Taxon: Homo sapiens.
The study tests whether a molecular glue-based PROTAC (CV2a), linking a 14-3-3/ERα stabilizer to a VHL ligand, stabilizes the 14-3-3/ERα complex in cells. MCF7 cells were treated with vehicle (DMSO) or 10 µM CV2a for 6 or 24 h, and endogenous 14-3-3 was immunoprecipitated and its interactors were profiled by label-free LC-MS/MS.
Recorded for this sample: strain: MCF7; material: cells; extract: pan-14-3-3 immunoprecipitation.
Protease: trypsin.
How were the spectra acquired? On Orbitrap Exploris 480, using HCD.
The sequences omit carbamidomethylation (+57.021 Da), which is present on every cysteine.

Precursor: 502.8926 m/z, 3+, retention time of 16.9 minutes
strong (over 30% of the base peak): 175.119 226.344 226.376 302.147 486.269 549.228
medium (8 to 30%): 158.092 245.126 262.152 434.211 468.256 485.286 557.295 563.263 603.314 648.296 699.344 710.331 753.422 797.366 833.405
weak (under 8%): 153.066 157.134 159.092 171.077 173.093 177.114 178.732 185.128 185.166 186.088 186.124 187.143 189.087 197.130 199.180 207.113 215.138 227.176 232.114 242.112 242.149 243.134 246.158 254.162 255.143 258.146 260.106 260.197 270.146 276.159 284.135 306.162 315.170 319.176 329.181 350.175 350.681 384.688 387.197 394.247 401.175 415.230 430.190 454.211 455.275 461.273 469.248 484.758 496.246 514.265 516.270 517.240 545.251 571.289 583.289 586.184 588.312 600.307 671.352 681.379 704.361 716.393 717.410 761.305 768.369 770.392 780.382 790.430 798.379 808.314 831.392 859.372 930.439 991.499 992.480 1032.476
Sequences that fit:
- DRELGQCVN(deam)GDSR [95%]
Modifications: deamidation on N9 | Theoretical neutral mass: 1505.6529 Da | Share of listed intensity explained: 29% | Bonds covered: 8 of 12 | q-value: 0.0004 | Protein's organism: Homo sapiens | Observed mass: 1505.656 Da | Residues whose order the peaks leave open: D1-E3, N9-D11
Peaks accounted for:
mz,ion
158.092,y1-NH3
175.119,y1
245.126,y2-NH3
262.152,y2
350.175,b6^2
401.175,b3
430.190,b7^2
486.269,a4
496.246,b4-H2O
514.265,b4
549.228,y5
571.289,b5
648.296,y6
671.352,a6
699.344,b6
859.372,b7